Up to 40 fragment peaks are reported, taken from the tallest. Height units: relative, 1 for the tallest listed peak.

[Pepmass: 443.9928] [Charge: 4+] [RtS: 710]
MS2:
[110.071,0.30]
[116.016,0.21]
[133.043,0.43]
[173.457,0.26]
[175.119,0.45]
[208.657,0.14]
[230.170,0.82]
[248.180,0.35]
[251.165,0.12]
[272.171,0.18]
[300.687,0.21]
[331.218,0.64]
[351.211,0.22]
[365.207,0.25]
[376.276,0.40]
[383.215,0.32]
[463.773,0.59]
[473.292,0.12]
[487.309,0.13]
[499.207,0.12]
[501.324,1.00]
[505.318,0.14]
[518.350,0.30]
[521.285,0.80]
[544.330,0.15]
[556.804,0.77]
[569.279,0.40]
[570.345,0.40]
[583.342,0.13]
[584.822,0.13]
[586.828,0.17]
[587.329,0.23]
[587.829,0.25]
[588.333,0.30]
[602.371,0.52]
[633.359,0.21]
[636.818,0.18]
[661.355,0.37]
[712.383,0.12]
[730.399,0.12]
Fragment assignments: [(175.119, "y1 +R"), (383.215, "y3 +AH"), (569.279, "y5 +GE"), (463.773, "y6^2 +K(+229.16)"), (521.285, "y7^2 +D"), (556.804, "y8^2 +A"), (636.818, "y9^2 +C(+57.02)"), (331.218, "b1 +(+229.16)-T"), (501.324, "b3 +LG"), (661.355, "b4 +C(+57.02)"), (365.207, "y3-H2O"), (633.359, "a4"), (473.292, "internal DK(+229.16)"), (544.330, "internal ADK(+229.16)"), (110.071, "Imm-H"), (133.043, "Imm-C(cam)"), (230.170, "cleaved tag")]
Likeliest peptide: (+229.16)-TLGC(+57.02)ADK(+229.16)GEAHR, 0.99
Modified residues: a TMT 6/10/11-plex tag on the N-terminus, carbamidomethylation on C4 and a TMT 6/10/11-plex tag on K7; Molecular formula: C68[13C]8H127N21[15N]2O23S; Monoisotopic mass: 1771.9405 Da; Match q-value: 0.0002; From protein: Spermatogenesis-associated protein 31E1 (SPATA31E1, Q6ZUB1); Protein positions: 1197-1208; Species: Homo sapiens; Order taken from the database: L2-G3, G8-E9, A10-H11

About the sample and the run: organism=Homo sapiens. Experimental condition: material: sperm from semen; clinical group: normal. Proteins were digested with trypsin. Precursors were fragmented using HCD; instrument: Orbitrap Fusion.